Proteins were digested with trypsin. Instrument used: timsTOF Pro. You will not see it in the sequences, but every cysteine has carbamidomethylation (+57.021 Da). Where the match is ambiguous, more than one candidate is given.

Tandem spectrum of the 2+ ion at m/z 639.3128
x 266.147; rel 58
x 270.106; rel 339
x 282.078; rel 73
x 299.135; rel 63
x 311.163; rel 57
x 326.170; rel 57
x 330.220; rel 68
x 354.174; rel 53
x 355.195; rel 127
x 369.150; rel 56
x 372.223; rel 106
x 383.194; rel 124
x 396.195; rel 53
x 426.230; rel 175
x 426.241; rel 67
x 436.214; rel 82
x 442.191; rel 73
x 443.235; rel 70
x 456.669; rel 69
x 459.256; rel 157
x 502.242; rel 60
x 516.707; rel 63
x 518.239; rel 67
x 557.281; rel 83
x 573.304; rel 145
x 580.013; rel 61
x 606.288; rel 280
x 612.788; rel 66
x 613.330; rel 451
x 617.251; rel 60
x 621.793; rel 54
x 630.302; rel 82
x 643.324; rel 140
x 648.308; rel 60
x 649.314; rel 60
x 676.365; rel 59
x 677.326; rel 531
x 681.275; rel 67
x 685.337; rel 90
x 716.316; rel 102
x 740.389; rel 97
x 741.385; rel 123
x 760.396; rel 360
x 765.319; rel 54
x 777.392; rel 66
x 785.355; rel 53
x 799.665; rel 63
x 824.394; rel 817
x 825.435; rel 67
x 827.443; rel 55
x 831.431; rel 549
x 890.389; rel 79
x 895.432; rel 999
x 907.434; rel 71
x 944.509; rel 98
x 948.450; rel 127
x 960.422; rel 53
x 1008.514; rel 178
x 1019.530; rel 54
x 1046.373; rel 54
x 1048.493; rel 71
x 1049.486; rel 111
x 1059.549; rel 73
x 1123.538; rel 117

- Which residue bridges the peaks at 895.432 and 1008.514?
  The gap equals 113.082 and corresponds to leucine or isoleucine (L/I), which has a residue mass of 113.084.

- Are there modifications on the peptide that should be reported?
  Yes, as follows: oxidation on M8.

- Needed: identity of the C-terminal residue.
  K, that is, lysine.

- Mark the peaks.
  b3 at 270.11, internal-PDL at 326.17, y4-NH3 at 355.20, y4 at 372.22, b4 at 383.19, b5-H2O at 436.21, y5 at 459.26, y6 at 606.29, y7-CH4SO at 613.33, p-H2O++ at 630.30, y7 at 677.33, y8-CH4SO at 760.40, y8 at 824.39, y9-CH4SO at 831.43, y9 at 895.43, y10 at 1008.51, y11-CH4SO at 1059.55, y11 at 1123.54

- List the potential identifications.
  GPDLAFAM[+15.9949]SGPAK - firm, 99%

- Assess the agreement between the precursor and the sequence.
  Against the calculated m/z of 639.3134, the error is -0.9 ppm.

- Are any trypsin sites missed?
  No.

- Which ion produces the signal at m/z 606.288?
  What appears at m/z 606.288 is y6, namely the last 6 residues (MSGPAK), charge 1+.